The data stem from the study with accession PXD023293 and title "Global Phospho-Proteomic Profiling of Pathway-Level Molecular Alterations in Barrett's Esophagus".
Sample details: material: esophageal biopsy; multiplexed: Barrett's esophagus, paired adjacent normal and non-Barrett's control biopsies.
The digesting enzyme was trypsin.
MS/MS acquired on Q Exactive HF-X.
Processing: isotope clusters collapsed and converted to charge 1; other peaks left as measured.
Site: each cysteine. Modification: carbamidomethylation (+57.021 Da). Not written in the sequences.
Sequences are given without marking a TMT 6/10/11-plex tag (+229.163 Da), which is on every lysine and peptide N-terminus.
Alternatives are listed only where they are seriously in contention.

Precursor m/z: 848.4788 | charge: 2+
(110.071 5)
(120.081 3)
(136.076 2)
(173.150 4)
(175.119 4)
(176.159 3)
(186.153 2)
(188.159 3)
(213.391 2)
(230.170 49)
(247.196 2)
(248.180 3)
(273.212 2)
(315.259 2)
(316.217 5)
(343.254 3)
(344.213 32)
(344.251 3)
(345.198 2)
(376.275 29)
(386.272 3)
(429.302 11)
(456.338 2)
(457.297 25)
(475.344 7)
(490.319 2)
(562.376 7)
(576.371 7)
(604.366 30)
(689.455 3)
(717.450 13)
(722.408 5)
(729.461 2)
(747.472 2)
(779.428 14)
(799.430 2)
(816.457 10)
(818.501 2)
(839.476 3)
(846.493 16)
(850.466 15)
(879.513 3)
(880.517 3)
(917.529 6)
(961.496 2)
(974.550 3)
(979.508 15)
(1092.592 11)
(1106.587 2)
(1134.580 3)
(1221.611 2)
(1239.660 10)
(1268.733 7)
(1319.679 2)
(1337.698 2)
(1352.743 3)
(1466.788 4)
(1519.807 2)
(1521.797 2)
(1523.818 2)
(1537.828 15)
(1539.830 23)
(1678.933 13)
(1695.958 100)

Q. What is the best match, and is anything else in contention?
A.
- NLFIEAGCSVK, 99%

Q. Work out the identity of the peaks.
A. prec at 1695.958; whole tag at 230.170; b1 at 344.213; b3 at 604.366; y1 at 376.275; b2 at 457.297; b5 at 846.493; y6 at 850.466; y7 at 979.508; y5 at 779.428; b4 at 717.450; y8 at 1092.592; a2 at 429.302; y9 at 1239.660; y3 at 562.376; a3 at 576.371; y2 at 475.344; b6 at 917.529; a1 at 316.217; y4 at 722.408; b7 at 974.550; y10 at 1352.743; imm(F) at 120.081; a4 at 689.455; b8 at 1134.580; prec-H2O(2+) at 839.476; b9 at 1221.611; a5 at 818.501; a8 at 1106.587; y7-H2O at 961.496

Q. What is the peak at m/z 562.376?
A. The signal at m/z 562.376 is annotated y3: the last 3 residues (SVK), charge 1+.

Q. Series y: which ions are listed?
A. y1, y2, y3, y4, y5, y6, y7, y8, y9 and y10.